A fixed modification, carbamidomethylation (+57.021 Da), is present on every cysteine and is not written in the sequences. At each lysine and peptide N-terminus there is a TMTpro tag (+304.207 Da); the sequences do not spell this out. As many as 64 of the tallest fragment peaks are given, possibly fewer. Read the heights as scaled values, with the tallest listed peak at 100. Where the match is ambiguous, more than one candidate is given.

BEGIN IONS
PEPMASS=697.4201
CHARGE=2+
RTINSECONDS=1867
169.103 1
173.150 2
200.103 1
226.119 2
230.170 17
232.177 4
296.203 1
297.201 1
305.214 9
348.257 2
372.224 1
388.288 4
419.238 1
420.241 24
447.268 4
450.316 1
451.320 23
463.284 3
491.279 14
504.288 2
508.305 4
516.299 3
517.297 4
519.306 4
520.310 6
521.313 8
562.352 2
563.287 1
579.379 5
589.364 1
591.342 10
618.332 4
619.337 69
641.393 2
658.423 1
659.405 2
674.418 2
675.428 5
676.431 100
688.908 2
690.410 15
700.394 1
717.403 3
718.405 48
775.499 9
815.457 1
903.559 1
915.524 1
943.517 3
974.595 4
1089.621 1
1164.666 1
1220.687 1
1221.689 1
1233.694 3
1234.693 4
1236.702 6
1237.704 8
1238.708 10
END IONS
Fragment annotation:
* 200.103 = int AQ
* 226.119 = int PQ
* 305.214 = tag ion
* 420.241 = b1+
* 451.320 = y1+
* 463.284 = a2+
* 491.279 = b2+
* 562.352 = y2-NH3+
* 579.379 = y2+
* 591.342 = a3+
* 619.337 = b3+
* 658.423 = y3-H2O+
* 659.405 = y3-NH3+
* 676.431 = y3+
* 688.908 = prec-NH3++
* 690.410 = a4+
* 700.394 = b4-H2O+
* 718.405 = b4+
* 775.499 = y4+
* 815.457 = b5+
* 903.559 = y5+
* 915.524 = a6+
* 943.517 = b6+
* 974.595 = y6+
Candidate peptides:
1. DAQVPQK	99%
Mods: only the fixed ones | Formula: C49[13C]14H106N12[15N]4O18 | Monoisotopic mass: 1392.8222 Da | Share of listed intensity explained: 74% | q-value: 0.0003 | Precursor neutral mass: 1392.826 Da | Stretches of unproven order: none

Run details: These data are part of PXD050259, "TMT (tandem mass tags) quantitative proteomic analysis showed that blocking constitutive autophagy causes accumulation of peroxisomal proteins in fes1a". Taxonomy: Arabidopsis thaliana. The sample: material: seedlings; medium: MS solid medium. Enzymatic digestion was performed using trypsin. The instrument in this experiment was Q Exactive HF; ions were fragmented by HCD.